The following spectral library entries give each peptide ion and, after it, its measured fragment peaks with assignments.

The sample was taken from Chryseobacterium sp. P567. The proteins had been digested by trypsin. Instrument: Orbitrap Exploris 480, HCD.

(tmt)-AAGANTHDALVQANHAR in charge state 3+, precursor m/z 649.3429
    110.071: 91 [immonium H]
    175.119: 12 [y(1)]
    202.078: 20
    211.119: 3
    230.171: 7 [whole tag]
    246.156: 5 [y(2)]
    253.093: 13 [int. HD]
    301.207: 4 [b(1)]
    324.130: 3 [int. HDA]
    335.198: 4
    354.142: 4 [int. THD]
    366.190: 4 [y(3)-NH3]
    372.245: 5 [b(2)]
    383.215: 6 [y(3)]
    403.727: 4
    404.219: 5
    412.733: 16
    417.725: 3 [b(7)-H2O 2+]
    426.730: 12 [b(7) 2+]
    429.266: 9 [b(3)]
    448.252: 9
    453.720: 3
    462.232: 4
    466.725: 2
    472.309: 3 [a(4)]
    475.239: 6 [b(8)-H2O 2+]
    475.734: 7 [b(8)-NH3 2+]
    480.233: 4 [y(4)-NH3]
    484.244: 100 [b(8) 2+]
    497.260: 8 [y(4)]
    500.303: 16 [b(4)]
    505.766: 6
    510.756: 4 [b(9)-H2O 2+]
    511.254: 4 [b(9)-NH3 2+]
    517.330: 4
    519.762: 62 [b(9) 2+]
    551.269: 3 [y(5)-NH3]
    553.303: 3
    562.307: 6
    568.296: 16 [y(5)]
    576.304: 15 [b(10) 2+]
    586.352: 4 [a(5)]
    614.346: 39 [b(5)]
    616.321: 3 [y(11) 2+]
    625.841: 3 [b(11) 2+]
    626.339: 3 [b(11) 2+ isotope]
    643.671: 3 [parent-NH3 3+]
    644.007: 4 [parent-NH3 3+ isotope]
    671.359: 6
    678.343: 2
    679.327: 6 [y(6)-NH3]
    687.400: 11 [a(6)]
    696.354: 37 [y(6)]
    698.375: 3
    710.320: 4
    715.394: 45 [b(6)]
    778.396: 5 [y(7)-NH3]
    795.422: 42 [y(7)]
    908.505: 24 [y(8)]
    962.516: 4 [y(9)-NH3]
    979.543: 30 [y(9)]
    1077.550: 6 [y(10)-NH3]
    1094.569: 34 [y(10)]
    1231.623: 4 [y(11)]
P(correct): 99%

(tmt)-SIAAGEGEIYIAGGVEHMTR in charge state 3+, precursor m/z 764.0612
    110.071: 8 [immonium H]
    112.112: 6
    136.075: 64 [immonium Y]
    157.133: 7
    175.119: 29 [y(1)]
    187.071: 22 [int. GE]
    202.077: 22
    225.196: 12
    227.102: 9
    230.170: 41 [whole tag]
    249.159: 14 [int. IY-CO]
    253.190: 8
    272.135: 7
    277.154: 6 [int. IY]
    349.243: 9
    376.275: 8
    377.238: 12
    379.716: 7
    388.230: 14
    393.250: 9
    408.227: 11
    430.286: 8 [b(2)]
    443.713: 5 [y(8) 2+]
    463.313: 6
    472.747: 7
    479.231: 6 [y(9) 2+]
    491.281: 11
    501.322: 16 [b(3)]
    523.805: 6
    544.265: 16 [y(4)]
    572.359: 19 [b(4)]
    597.299: 6
    610.354: 9
    614.325: 15
    629.380: 16 [b(5)]
    638.348: 15
    673.306: 8 [y(5)]
    711.341: 6
    728.367: 7
    732.411: 19
    755.882: 8
    756.376: 26
    758.423: 26 [b(6)]
    801.413: 16
    815.444: 24 [b(7)]
    829.395: 10 [y(7)]
    886.418: 44 [y(8)]
    891.430: 10
    915.453: 40
    916.492: 12 [a(8)]
    944.486: 100 [b(8)]
    957.454: 64 [y(9)]
    1038.497: 10
    1046.601: 24
    1057.570: 35 [b(9)]
    1070.539: 27 [y(10)]
    1141.550: 17
    1152.541: 25
    1220.636: 11 [b(10)]
    1233.603: 18 [y(11)]
    1299.610: 15
    1372.647: 31
    1373.654: 38
    1374.654: 44
P(correct): 99%

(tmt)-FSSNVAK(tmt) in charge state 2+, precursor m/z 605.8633
    110.071: 13
    115.086: 4
    117.067: 4
    136.075: 24
    175.119: 8
    175.157: 3
    186.153: 3
    188.159: 5
    202.078: 100
    226.118: 6
    229.166: 3
    230.170: 90 [whole tag]
    248.180: 19
    264.061: 5
    313.242: 4
    317.202: 8
    349.244: 11 [a(1)]
    376.275: 29 [y(1)]
    377.239: 17 [b(1)]
    386.260: 4
    418.250: 10
    436.278: 4 [a(2)]
    447.313: 22 [y(2)]
    464.270: 26 [b(2)]
    486.324: 4
    487.321: 3
    492.835: 5
    502.809: 3
    505.331: 6
    506.327: 5
    535.346: 5
    541.305: 3
    541.803: 19
    546.379: 8 [y(3)]
    551.303: 5 [b(3)]
    553.319: 4
    563.340: 14
    577.270: 4
    577.323: 4
    581.312: 9
    588.354: 8
    596.862: 9 [parent-H2O 2+]
    597.351: 7 [parent-NH3 2+]
    660.424: 9 [y(4)]
    665.346: 19 [b(4)]
    682.365: 4
    710.355: 12
    736.419: 9 [a(5)]
    747.455: 10 [y(5)]
    758.420: 4
    764.412: 20 [b(5)]
    801.275: 3
    827.420: 3
    834.487: 30 [y(6)]
    835.445: 12 [b(6)]
    853.459: 7
    857.484: 3
    963.478: 5
    981.558: 18
    1035.576: 7
    1052.590: 27
    1053.593: 77
    1164.289: 4
    1164.436: 4
P(correct): 99%

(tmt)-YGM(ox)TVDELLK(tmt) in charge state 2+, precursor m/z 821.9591
    110.071: 2
    120.080: 2
    136.075: 8 [immonium Y]
    173.149: 1
    175.119: 1
    175.156: 2
    188.159: 1
    202.077: 6
    230.170: 22 [whole tag]
    248.180: 3
    365.238: 8 [a(1)]
    376.275: 13 [y(1)]
    393.233: 5 [b(1)]
    433.296: 4
    434.215: 1
    450.254: 2 [b(2)]
    489.359: 4 [y(2)]
    513.709: 4
    520.328: 4
    533.290: 2 [b(3)-CH4SO]
    549.228: 5
    597.293: 1 [b(3)]
    602.442: 4 [y(3)]
    634.337: 2 [b(4)-CH4SO]
    643.859: 8
    649.370: 4
    659.402: 1
    694.296: 1
    698.334: 1 [b(4)]
    731.484: 8 [y(4)]
    733.407: 2 [b(5)-CH4SO]
    762.455: 3
    764.922: 1
    767.945: 3
    780.953: 3
    789.887: 2
    789.958: 100 [parent-CH4SO 2+]
    812.949: 1 [parent-H2O 2+]
    814.445: 3
    846.511: 4 [y(5)]
    848.432: 8 [b(6)-CH4SO]
    912.448: 2
    945.580: 6 [y(6)]
    977.474: 5 [b(7)-CH4SO]
    1026.409: 2
    1029.604: 1 [y(7)-NH3]
    1041.471: 1 [b(7)]
    1046.630: 3 [y(7)]
    1054.596: 3
    1090.558: 4 [b(8)-CH4SO]
    1097.447: 5
    1129.671: 1 [y(8)-CH4SO]
    1154.552: 1 [b(8)]
    1186.686: 4 [y(9)-CH4SO]
    1203.642: 3 [b(9)-CH4SO]
    1210.530: 2
    1221.660: 1
    1349.746: 3
    1420.785: 4
    1421.787: 9
    1424.794: 5
    1484.783: 1
    1485.774: 2
    1487.788: 2
P(correct): 99%